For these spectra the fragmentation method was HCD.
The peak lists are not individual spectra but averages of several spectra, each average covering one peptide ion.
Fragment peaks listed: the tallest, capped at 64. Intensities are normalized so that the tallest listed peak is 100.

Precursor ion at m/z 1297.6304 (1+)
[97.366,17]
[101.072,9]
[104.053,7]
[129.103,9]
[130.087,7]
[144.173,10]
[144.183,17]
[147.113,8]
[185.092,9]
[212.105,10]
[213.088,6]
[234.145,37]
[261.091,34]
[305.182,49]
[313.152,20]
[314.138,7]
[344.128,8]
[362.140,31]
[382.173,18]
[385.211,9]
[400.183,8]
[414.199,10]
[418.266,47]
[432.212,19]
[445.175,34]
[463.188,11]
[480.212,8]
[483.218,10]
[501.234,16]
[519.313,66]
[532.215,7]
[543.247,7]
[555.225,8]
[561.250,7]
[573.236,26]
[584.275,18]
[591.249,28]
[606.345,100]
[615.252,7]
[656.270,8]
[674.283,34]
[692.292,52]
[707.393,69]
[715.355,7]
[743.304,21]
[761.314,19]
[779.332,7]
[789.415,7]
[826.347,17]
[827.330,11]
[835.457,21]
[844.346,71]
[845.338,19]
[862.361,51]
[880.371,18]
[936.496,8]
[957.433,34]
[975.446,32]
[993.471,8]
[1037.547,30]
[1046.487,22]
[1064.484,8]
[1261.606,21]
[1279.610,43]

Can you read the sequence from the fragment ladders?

Precursor (1+) at m/z 1297.6304: neutral mass 1296.623 Da.

Start at 19.018 (water plus a proton) and follow the y series from the C-terminus:
y1 147.113: +128.095 = K
y2 234.145: +87.032 = S
y3 305.182: +71.037 = A
y4 418.266: +113.084 = L/I
y5 519.313: +101.047 = T
y6 606.345: +87.032 = S
y7 707.393: +101.048 = T
y8 835.457: +128.064 = Q
y9 936.496: +101.039 = T
y10 1037.547: +101.051 = T
Difference between MH+ and the last y ion: 260.08 = perhaps E + M (order unknown)

Here is the b series, read from the N-terminus and starting from a proton (1.007):
b2 261.091: +260.084 = perhaps E + M (order unknown)
b3 362.140: +101.049 = T
b4 463.188: +101.048 = T
b5 591.249: +128.061 = Q
b6 692.292: +101.043 = T
b7 779.332: +87.040 = S
b8 880.371: +101.039 = T
b10 1064.484: +184.113 = perhaps A + L/I (order unknown)
MH+ less water exceeds the last b ion by 215.14, corresponding to perhaps K + S (order unknown)

Sequence with mass gaps: <260.084>TTQTSTLASK. Mass does not tell L from I, so L stands for either.

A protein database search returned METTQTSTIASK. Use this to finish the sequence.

- ME: calculated 260.083, observed 260.084
Peptide mass: 1296.623 Da (calculated).

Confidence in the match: 99%
Interpreted peaks: y6 (606.345), y7 (707.393), y5 (519.313), b6 (692.292), b8-H2O (862.361), y3 (305.182), y4 (418.266), parent-H2O (1279.610), y2 (234.145), b2 (261.091), b6-H2O (674.283), b9-H2O (975.446), b3 (362.140), y10 (1037.547), b5 (591.249), b10-H2O (1046.487), y8 (835.457), b7-H2O (761.314), int. TTQT (432.212), b8 (880.371), b4 (463.188), immonium Q (101.072), y1-H2O (129.103), y9 (936.496), b10 (1064.484), y1 (147.113), b7 (779.332), immonium M (104.053)